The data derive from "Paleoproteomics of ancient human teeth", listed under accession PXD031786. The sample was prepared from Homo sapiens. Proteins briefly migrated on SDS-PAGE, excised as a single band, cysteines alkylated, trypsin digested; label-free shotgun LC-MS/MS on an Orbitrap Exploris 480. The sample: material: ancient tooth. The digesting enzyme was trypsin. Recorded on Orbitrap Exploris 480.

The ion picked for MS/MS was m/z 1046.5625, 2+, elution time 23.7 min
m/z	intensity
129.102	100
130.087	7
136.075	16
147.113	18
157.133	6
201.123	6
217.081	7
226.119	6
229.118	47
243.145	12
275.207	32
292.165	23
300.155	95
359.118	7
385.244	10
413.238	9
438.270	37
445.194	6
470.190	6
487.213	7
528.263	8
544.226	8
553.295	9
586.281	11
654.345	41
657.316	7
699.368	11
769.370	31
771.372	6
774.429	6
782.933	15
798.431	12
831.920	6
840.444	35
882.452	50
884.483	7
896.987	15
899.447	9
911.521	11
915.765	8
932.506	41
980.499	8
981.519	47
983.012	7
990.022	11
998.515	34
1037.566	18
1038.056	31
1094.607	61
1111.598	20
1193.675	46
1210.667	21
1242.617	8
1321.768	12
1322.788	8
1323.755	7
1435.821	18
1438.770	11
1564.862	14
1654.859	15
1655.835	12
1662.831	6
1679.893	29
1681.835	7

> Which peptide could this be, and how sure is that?
#1 IDALN(+0.98)ENKVLVLDTDYKK (confidence 99%)

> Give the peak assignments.
y1-18 (129.102); b3 (300.155); y9 (1094.607); y7 (882.452); y8 (981.519); b2 (229.118); y10 (1193.675); y5 (654.345); y16^2+ (932.506); y3 (438.270); y14^2+ (840.444); b9 (998.515); y2 (275.207); precursor-17^2+ (1038.056); y6 (769.370); y14 (1679.893); int(YK) (292.165); b11 (1210.667); b10 (1111.598); y1 (147.113); precursor-18^2+ (1037.566); y12 (1435.821); imm Y (136.075); b15 (1654.859); y15^2+ (896.987); y13^2+ (782.933); y13 (1564.862); y11 (1321.768); int(NK) (243.145); b13 (1438.770); y17^2+ (990.022); a4 (385.244); y4 (553.295); b8 (899.447); b4 (413.238); b9-18 (980.499); b5 (528.263); b6 (657.316); b12 (1323.755); int(N(+0.98)ENK) (487.213); int(DT) (217.081); y1-17 (130.087); int(N(+0.98)EN) (359.118); y14-17^2+ (831.920); a2 (201.123); int(LDTD) (445.194)